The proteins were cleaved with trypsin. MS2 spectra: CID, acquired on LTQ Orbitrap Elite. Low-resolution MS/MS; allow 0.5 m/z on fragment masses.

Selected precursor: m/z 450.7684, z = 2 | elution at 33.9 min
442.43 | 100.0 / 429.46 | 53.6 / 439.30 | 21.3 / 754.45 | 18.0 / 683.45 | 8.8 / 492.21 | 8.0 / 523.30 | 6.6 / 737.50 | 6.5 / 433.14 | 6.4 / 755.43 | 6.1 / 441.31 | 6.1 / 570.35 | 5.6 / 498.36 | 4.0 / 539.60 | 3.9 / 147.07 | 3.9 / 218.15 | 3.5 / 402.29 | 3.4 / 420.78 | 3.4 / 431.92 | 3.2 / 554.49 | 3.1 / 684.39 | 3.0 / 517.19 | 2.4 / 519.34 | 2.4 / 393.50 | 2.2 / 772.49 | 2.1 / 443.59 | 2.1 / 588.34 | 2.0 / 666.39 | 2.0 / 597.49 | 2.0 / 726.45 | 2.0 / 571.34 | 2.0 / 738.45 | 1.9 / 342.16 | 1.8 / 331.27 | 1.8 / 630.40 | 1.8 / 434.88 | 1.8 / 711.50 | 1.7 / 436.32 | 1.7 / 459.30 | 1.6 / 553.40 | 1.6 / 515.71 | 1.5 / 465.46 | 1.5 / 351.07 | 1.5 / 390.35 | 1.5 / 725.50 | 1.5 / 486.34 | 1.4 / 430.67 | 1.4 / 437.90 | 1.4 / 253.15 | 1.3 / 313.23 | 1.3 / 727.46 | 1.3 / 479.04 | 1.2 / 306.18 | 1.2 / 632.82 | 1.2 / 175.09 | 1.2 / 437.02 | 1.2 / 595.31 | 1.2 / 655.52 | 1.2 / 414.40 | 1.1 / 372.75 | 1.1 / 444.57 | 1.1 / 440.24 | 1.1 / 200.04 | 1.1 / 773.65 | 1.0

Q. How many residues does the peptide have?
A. It contains 7 residues.

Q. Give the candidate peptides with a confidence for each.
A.
  [Carbamyl]-LREQLAK	90%

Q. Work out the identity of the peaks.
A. b6 = 754.45, b5 = 683.45, b6-NH3 = 737.50, b6 iso1 = 755.43, y4-H2O = 441.31, y1 = 147.07, y2 = 218.15, b5 iso1 = 684.39, y5 = 588.34, b5-NH3 = 666.39, b6-NH3 iso1 = 738.45

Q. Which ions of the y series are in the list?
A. y1, y2 and y5.

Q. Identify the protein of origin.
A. Uncharacterized protein (BAE27_10995, A0A1E7YL78), residues 32 to 38; the same sequence is also encoded elsewhere (other genes: 4).

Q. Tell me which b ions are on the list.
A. b5 and b6.

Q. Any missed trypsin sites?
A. 1, located after R2.